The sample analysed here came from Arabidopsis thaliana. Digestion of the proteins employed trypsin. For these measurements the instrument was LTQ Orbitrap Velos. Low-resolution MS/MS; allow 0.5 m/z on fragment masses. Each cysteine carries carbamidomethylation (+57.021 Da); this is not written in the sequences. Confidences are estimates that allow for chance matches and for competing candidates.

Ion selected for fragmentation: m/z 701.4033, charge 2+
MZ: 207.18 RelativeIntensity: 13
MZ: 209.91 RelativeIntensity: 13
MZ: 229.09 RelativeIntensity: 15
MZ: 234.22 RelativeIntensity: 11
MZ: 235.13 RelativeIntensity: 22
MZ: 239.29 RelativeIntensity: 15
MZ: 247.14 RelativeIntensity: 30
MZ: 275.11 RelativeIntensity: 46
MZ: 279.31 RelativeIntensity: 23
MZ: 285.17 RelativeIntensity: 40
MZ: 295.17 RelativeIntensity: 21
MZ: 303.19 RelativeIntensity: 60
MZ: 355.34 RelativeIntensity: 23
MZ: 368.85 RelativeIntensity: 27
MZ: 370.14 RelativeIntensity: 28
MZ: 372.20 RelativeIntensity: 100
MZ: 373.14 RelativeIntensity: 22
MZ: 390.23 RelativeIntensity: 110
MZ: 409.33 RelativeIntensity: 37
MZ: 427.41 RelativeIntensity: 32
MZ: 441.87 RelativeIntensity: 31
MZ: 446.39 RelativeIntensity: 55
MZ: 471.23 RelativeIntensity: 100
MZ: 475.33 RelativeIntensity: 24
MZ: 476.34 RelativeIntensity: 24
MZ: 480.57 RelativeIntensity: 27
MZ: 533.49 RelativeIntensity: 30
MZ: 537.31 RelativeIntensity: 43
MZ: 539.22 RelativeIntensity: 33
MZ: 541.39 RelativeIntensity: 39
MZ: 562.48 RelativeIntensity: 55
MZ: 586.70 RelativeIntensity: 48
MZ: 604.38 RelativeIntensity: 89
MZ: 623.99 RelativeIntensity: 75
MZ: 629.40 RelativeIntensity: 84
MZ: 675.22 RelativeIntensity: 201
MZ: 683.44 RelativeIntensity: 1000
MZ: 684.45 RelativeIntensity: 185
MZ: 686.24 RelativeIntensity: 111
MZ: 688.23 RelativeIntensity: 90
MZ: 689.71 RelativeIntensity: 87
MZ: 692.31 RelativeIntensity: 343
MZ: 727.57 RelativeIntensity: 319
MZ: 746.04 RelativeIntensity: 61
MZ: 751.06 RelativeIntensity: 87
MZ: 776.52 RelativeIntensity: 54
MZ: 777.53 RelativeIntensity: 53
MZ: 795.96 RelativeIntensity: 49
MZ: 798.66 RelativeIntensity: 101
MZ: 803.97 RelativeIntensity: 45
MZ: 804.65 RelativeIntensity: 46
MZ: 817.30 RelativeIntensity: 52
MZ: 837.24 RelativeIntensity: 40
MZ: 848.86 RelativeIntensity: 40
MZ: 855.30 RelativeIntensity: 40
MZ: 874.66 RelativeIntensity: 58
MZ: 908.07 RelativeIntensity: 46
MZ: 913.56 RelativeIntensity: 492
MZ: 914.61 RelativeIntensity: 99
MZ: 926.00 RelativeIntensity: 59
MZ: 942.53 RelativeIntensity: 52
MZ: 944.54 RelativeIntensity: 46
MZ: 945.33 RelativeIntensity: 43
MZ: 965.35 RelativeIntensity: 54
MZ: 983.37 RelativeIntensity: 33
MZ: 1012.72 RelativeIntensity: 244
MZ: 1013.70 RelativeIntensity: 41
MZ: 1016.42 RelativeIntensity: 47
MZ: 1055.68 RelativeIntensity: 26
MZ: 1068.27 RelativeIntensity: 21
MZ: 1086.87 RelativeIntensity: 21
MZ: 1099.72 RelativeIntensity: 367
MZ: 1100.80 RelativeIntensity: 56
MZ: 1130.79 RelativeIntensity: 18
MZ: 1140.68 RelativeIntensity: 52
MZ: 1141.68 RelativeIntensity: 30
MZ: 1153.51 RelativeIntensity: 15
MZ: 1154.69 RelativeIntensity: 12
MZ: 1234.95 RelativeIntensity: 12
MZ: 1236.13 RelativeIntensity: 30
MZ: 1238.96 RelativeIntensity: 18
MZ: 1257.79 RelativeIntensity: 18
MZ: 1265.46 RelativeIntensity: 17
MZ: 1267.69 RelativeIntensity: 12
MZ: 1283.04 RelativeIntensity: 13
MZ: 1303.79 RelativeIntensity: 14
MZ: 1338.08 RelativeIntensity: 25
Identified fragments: y4 = 446.39, y7 = 727.57, y8 = 798.66, y9 = 913.56, y10 = 1012.72, y11 = 1099.72, y12^2+ = 623.99, b2 = 303.19, b3 = 390.23, b5 = 604.38, b6 = 675.22, b10 = 1055.68, b2-18 = 285.17, b3-18 = 372.20, b4-18 = 471.23, p-18^2+ = 692.31, b3-18 isotope = 373.14, y9 isotope = 914.61, y10 isotope = 1013.70, y11 isotope = 1100.80
Interpretation: [+42.0106]-IFSVDAPAIVSLK
ID confidence: moderate